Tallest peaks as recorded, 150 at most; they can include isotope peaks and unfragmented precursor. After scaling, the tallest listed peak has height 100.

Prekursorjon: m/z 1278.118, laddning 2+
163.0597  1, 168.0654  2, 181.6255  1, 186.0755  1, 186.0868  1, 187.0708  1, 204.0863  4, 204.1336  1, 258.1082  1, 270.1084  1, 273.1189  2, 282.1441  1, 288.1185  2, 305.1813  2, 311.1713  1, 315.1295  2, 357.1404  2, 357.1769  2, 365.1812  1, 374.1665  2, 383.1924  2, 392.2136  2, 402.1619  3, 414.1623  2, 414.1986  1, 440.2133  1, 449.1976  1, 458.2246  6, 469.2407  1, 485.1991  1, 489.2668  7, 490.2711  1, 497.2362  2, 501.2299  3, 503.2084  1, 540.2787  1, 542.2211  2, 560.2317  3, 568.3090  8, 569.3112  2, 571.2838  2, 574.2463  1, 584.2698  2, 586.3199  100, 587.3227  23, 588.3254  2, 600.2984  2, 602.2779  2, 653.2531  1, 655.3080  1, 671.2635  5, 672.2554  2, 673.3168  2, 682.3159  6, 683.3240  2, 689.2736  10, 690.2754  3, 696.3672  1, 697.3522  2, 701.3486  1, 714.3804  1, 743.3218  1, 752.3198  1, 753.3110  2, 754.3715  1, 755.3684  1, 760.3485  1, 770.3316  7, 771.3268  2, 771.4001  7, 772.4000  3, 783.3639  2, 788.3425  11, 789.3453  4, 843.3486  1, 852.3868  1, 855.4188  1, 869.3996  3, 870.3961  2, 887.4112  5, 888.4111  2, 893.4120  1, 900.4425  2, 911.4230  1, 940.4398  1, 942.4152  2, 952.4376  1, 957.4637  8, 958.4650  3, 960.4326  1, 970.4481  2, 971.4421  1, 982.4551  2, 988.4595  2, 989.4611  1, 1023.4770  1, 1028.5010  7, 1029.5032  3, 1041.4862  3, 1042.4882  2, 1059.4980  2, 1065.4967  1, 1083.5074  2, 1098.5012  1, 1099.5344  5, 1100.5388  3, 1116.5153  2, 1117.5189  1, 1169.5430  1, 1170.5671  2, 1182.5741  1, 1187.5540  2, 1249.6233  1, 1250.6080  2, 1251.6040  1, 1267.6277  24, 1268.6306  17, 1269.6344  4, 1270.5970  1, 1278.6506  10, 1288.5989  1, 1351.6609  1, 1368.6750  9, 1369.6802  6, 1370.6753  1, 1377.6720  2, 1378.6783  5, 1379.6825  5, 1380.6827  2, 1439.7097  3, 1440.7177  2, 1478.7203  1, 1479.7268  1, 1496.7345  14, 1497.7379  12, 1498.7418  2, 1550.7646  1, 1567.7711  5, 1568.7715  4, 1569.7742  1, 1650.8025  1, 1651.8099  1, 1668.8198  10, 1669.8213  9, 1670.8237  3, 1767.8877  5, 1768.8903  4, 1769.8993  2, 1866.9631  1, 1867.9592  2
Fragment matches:
204.13,y2+
305.18,y3+
392.21,y4+
489.27,y5+
586.32,y6+
714.38,y7+
771.40,y8+
900.44,y9+
957.46,y10+
1028.50,y11+
1099.53,y12+
1170.57,y13+
1267.63,y14+
1368.68,y15+
1439.71,y16+
1496.73,y17+
1567.77,y18+
1668.82,y19+
1767.89,y20+
1866.96,y21+
187.07,b2+
288.12,b3+
560.23,b6+
689.27,b7+
788.34,b8+
887.41,b9+
988.46,b10+
1059.50,b11+
1116.52,b12+
1187.55,b13+
1288.60,b14+
568.31,y6-H2O+
696.37,y7-H2O+
697.35,y7-NH3+
754.37,y8-NH3+
940.44,y10-NH3+
1249.62,y14-H2O+
1250.61,y14-NH3+
1351.66,y15-NH3+
1478.72,y17-H2O+
1650.80,y19-H2O+
270.11,b3-H2O+
357.14,b4-H2O+
414.16,b5-H2O+
542.22,b6-H2O+
671.26,b7-H2O+
770.33,b8-H2O+
869.40,b9-H2O+
970.45,b10-H2O+
1041.49,b11-H2O+
1098.50,b12-H2O+
1169.54,b13-H2O+
1270.60,b14-H2O+
760.35,a8+
186.09,GQ internal
258.11,QE internal
273.12,SGQ internal
282.14,PPS internal
311.17,PAAA internal
315.13,GQE internal
357.18,QEV internal
374.17,TSGQ internal
383.19,PPST internal
402.16,SGQE internal
414.20,GQEV internal
440.21,PPSTG internal
497.24,PAAAGE internal
490.27,y5+ iso1
569.31,y6-H2O+ iso1
587.32,y6+ iso1
588.33,y6+ iso2
690.28,b7+ iso1
755.37,y8-NH3+ iso1
772.40,y8+ iso1
789.35,b8+ iso1
870.40,b9-H2O+ iso1
888.41,b9+ iso1
958.47,y10+ iso1
989.46,b10+ iso1
1029.50,y11+ iso1
1042.49,b11-H2O+ iso1
1100.54,y12+ iso1
1117.52,b12+ iso1
1251.60,y14-NH3+ iso1
1268.63,y14+ iso1
1269.63,y14+ iso2
1369.68,y15+ iso1
1370.68,y15+ iso2
1440.72,y16+ iso1
1479.73,y17-H2O+ iso1
1497.74,y17+ iso1
1498.74,y17+ iso2
1568.77,y18+ iso1
1569.77,y18+ iso2
1651.81,y19-H2O+ iso1
1669.82,y19+ iso1
1670.82,y19+ iso2
1768.89,y20+ iso1
1769.90,y20+ iso2
1867.96,y21+ iso1
Best candidate: DATSGQEVVTAGATPAAAGEGQPPSTGK 99%
PTMs: none; Chemical formula: C105H171N31O43; Monoisotopic mass: 2554.2147 Da; Explained intensity: 82%; Stretches of unproven order: D1-A2, S4-Q6, G27-K28

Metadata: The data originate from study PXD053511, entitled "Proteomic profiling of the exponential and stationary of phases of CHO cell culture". Taxon: Cricetulus griseus. Experimental condition: strain: CHO-K1GS (non-antibody producing); material: cell pellet; medium: CD FortiCHO with 4 mM L-glutamine; treatment: cycloheximide before harvest; dose: 100 µg/ml for 5 min; time: 96 h (exponential phase). Proteolysis: trypsin. Fragmentation by HCD; spectra measured on Orbitrap Eclipse.